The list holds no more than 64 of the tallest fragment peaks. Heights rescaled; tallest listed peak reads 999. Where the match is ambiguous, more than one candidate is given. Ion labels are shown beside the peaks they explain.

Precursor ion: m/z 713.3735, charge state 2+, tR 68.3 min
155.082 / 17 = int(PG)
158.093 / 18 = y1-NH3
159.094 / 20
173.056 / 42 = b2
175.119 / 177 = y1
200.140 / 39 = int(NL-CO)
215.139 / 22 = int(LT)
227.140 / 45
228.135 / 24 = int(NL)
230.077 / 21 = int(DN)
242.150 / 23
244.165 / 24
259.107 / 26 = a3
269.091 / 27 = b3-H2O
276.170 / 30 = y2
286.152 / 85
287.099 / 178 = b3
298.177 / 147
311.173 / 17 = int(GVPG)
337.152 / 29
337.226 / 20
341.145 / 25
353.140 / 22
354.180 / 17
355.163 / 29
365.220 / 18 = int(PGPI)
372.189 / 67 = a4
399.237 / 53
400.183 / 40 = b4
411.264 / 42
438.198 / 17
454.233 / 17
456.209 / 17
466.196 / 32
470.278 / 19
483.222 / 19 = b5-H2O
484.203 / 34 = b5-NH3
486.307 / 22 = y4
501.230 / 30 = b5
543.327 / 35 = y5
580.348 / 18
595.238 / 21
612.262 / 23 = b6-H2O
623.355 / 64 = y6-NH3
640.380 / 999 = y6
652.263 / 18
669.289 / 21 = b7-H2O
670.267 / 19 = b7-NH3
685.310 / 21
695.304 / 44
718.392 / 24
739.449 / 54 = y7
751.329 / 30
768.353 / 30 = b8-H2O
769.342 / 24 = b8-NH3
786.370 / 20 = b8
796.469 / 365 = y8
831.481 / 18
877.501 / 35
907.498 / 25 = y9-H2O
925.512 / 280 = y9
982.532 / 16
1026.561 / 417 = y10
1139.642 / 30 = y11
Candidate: GDNLTEGVPGPITR
Est. probability: 99%
Calculated mass: 1424.7260 Da
Explained intensity: 78%
Bonds covered: 11 of 13
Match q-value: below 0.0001
Neutral mass: 1424.732 Da

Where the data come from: Sample origin: Bombyx mori. Protein digestion was performed with trypsin. Run on Orbitrap Exploris 480, fragmented with HCD.